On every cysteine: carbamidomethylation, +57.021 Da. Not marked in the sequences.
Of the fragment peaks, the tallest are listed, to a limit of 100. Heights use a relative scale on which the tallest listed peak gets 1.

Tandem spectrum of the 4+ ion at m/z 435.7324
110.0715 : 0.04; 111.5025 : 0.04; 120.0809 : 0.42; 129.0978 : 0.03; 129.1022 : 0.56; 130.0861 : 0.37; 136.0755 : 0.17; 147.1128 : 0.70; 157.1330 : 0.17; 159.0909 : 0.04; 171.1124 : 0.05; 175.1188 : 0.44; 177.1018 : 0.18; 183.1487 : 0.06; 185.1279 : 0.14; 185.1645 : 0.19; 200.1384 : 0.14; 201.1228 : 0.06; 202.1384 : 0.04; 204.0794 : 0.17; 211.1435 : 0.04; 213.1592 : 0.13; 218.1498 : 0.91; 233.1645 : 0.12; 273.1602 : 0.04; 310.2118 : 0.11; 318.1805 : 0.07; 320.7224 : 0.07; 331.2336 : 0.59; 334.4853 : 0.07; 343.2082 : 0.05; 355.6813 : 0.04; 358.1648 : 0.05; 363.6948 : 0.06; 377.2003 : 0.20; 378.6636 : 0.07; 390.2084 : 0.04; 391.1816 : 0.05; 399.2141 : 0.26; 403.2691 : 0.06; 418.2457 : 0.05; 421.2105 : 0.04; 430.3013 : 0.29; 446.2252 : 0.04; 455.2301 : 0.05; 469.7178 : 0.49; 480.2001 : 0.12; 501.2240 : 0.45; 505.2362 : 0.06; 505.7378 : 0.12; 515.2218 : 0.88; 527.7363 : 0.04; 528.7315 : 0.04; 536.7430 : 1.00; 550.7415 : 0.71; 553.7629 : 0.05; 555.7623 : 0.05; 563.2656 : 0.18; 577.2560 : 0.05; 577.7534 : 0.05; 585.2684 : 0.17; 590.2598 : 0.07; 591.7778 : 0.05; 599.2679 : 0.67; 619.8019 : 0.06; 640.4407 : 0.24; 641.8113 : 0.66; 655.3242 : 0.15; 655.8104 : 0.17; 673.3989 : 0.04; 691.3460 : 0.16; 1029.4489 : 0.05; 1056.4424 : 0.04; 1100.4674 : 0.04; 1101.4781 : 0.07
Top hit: IGFIALTDCAPLVIAK, carrying a calcium ion in place of two protons (+37.947 Da) at an undetermined site (probable, 90%)
Precursor neutral mass: 1738.900 Da
Identified fragments:
| m/z | ion |
|---|---|
| 147.1128 | y1 |
| 218.1498 | y2 |
| 331.2336 | y3 |
| 430.3013 | y4 |
| 640.4407 | y6 |
| 320.7224 | y6++ |
| 563.2656 | y10++ |
| 619.8019 | y11++ |
| 655.3242 | y12++ |
| 171.1124 | b2 |
| 318.1805 | b3 |
| 1029.4489 | b9 |
| 1100.4674 | b10 |
| 129.1022 | y1-H2O |
| 130.0861 | y1-NH3 |
| 200.1384 | y2-H2O |
| 201.1228 | y2-NH3 |
| 310.2118 | PLV internal |
| 120.0809 | imm. F |

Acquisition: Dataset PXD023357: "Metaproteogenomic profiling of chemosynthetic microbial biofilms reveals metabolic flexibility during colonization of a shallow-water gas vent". The sample: organism: microbial mat metagenome (Epsilon- and Gammaproteobacteria); material: filamentous microbial biofilm; setting: shallow-water marine gas vent, about 3 m depth; extract: total protein, Laemmli buffer and urea, in-gel trypsin digest; method: label-free nanoLC-MS/MS, C18, Q Exactive HF, data-dependent acquisition. The digestion used trypsin.